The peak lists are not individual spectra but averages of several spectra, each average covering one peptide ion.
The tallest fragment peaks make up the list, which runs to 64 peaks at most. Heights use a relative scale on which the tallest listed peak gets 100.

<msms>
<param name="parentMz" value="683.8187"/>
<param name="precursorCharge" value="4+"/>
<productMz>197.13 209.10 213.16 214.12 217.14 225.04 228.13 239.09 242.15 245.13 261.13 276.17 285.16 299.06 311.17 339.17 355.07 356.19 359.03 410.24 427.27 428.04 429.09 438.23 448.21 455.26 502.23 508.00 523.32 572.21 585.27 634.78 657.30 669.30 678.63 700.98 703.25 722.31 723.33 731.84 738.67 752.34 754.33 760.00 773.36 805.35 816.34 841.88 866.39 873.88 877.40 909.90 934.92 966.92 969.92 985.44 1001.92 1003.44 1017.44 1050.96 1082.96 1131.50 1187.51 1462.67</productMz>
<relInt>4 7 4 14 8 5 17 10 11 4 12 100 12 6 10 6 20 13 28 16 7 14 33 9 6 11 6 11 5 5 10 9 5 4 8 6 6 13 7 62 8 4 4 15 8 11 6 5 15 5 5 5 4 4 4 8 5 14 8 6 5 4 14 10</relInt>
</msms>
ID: AGLNVLMTDAHM[Oxidation]PPHQHGSHHGDTR
Certainty: 0.99
Also possible: nothing close
Modifications: oxidation on M12
Molecular formula: C113H174N40O36S2
Calculated monoisotopic mass: 2731.2456 Da
Cleavages seen: 16 of 24
From protein: N-methyl-L-tryptophan oxidase (solA, P40874)
Protein positions: 24-48
Species: Escherichia coli
Labelled peaks:
| m/z | ion |
|---|---|
| 209.10 | internal AH |
| 213.16 | internal VL |
| 214.12 | internal NV |
| 217.14 | internal LM-CO |
| 228.13 | internal LN |
| 242.15 | b3 |
| 245.13 | internal LM |
| 276.17 | y2 |
| 285.16 | internal GLN |
| 339.17 | b4-NH3 |
| 356.19 | b4 |
| 427.27 | a5 |
| 438.23 | b5-NH3 |
| 448.21 | y4 |
| 455.26 | b5 |
| 502.23 | y9++ |
| 585.27 | y5 |
| 634.78 | y11++ |
| 678.63 | y18+++ |
| 723.33 | y13-NH3++ |
| 731.84 | y13++ |
| 760.00 | y20+++ |
| 773.36 | y14-CH4SO++ |
| 805.35 | y14++ |
| 841.88 | y15-CH4SO++ |
| 866.39 | y8 |
| 873.88 | y15++ |
| 934.92 | y17-CH4SO++ |
| 966.92 | y17++ |
| 985.44 | y9-H2O |
| 1003.44 | y9 |
| 1017.44 | y18++ |
| 1050.96 | y19-CH4SO++ |
| 1082.96 | y19++ |
| 1131.50 | y10 |
| 1462.67 | y13 |

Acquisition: Source organism: Escherichia coli. Fragmentation by HCD.